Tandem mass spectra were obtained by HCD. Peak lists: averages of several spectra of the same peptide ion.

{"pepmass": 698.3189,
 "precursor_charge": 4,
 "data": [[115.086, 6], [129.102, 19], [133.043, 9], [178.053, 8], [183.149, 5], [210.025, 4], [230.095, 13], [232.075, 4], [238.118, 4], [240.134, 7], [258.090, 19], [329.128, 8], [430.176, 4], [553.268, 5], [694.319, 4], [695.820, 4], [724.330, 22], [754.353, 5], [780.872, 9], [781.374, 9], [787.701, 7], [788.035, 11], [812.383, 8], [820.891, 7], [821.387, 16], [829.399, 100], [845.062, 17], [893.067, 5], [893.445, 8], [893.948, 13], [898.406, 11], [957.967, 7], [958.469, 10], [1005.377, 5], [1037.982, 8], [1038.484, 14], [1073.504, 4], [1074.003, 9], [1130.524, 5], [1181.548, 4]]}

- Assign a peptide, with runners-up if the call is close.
  PC(cam)ATTNAC(cam)EKPIGSC(cam)VTNPC(cam)GPRSR
Estimated confidence: almost certain
Other candidates: none

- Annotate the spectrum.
  immonium C(cam) = 133.043, a2 = 230.095, internal C(cam)A = 232.075, b2 = 258.090, b3 = 329.128, b4 = 430.176, y15^3+ = 553.268, y12^2+ = 695.820, y13^2+ = 724.330, y14^2+ = 780.872, y14^2+ isotope = 781.374, y21^3+ = 787.701, y21^3+ isotope = 788.035, y7-NH3 = 812.383, y15-NH3^2+ = 820.891, y22^3+ = 821.387, y23^3+ = 845.062, y16^2+ = 893.445, y16^2+ isotope = 893.948, y24^3+ = 898.406, y17^2+ = 957.967, y17^2+ isotope = 958.469, b9 = 1005.377, y18^2+ = 1037.982, y18^2+ isotope = 1038.484, y19^2+ = 1073.504, y19^2+ isotope = 1074.003, y20^2+ = 1130.524